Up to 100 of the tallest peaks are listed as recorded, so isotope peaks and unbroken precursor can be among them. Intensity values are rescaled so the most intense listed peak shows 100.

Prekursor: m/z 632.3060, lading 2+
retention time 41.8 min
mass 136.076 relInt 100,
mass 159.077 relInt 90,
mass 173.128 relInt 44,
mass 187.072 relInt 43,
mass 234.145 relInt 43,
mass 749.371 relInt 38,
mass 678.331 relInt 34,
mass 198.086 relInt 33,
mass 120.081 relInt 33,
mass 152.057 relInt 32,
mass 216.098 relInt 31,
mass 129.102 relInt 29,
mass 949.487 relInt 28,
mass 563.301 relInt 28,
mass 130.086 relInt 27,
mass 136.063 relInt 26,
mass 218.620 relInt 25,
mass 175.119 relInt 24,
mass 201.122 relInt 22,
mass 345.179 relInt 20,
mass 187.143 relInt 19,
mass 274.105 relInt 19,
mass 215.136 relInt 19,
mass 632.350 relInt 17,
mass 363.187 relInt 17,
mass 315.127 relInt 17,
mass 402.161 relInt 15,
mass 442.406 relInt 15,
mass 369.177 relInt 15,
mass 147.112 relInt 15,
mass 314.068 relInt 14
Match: DAQSLADSLESK 0.99
Mods: none
Theoretical neutral mass: 1262.5990 Da
Error: -1.2 ppm
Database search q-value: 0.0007
Protein: Flocculin type 3 repeat family protein (FOB60_002745, A0A8X7NKL3)
Position in protein: 139-150
Taxon: Candida parapsilosis
Residues the ladder does not order: D1-A2, S8-L9
Fragment assignments: 147.112 is y(1) +K, 234.145 is y(2) +S, 363.187 is y(3) +E, 563.301 is y(5) +SL, 678.331 is y(6) +D, 749.371 is y(7) +A, 949.487 is y(9) +SL, 187.072 is b(2) +DA, 315.127 is b(3) +Q, 402.161 is b(4) +S, 129.102 is y(1)-H2O, 130.086 is y(1)-NH3, 345.179 is y(3)-H2O, 159.077 is a(2), 173.128 is int SL-CO, 198.086 is int QS-H2O, 201.122 is int SL, 216.098 is int QS, 274.105 is int ADS

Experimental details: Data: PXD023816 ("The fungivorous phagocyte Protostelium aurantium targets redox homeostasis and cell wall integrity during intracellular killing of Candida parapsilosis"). Species listed for the study: Lodderomyces parapsilosis and Planoprotostelium fungivorum. Sample conditions: material: amoeba trophozoite cytoplasmic granules; medium: 2 mM phosphate buffer with Candida parapsilosis as food; extract: 2% acetic acid extract of membrane pellet, 10 kDa concentrated. The protease here was trypsin. Acquisition instrument: Q Exactive HF.